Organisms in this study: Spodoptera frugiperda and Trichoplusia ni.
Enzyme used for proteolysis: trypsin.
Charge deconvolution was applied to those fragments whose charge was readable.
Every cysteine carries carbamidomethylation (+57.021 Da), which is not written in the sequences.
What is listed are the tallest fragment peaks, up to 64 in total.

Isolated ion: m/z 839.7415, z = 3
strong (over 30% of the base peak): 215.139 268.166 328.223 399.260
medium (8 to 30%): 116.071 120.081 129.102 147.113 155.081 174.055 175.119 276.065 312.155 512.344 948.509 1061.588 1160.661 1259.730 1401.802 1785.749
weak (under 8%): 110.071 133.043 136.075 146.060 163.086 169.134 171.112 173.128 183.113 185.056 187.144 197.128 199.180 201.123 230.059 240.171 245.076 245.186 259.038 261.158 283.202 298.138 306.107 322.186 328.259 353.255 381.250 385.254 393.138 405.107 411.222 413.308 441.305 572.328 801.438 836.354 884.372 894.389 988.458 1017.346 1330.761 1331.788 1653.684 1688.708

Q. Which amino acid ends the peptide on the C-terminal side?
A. The residue is arginine (R).

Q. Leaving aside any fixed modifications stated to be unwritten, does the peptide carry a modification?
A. No.

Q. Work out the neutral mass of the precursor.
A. With 1.00728 as the proton mass, (m/z − 1.00728) × 3 = 2516.203 Da.

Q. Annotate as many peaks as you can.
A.
immonium H: 110.07
immonium F: 120.08
a(1): 133.04
y(1): 175.12
b(2): 276.07
internal PVD: 312.16
y(2): 322.19
b(3): 405.11
internal PVDV: 411.22
y(4): 572.33
y(6): 801.44
y(7): 948.51
b(9): 1017.35
y(8): 1061.59
y(9): 1160.66
y(10): 1259.73
y(11): 1330.76
y(12): 1401.80

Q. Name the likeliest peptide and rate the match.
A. CDEGDEPVDVAAVVLFTQHLFR
Probability correct: 99%

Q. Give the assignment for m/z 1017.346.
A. Ion: b(9). m/z: 1017.346. Corresponds to the first 9 residues (CDEGDEPVD), charge 1+.

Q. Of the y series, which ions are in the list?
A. y1, y2, y4, y6, y7, y8, y9, y10, y11 and y12.

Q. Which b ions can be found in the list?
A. b2, b3 and b9.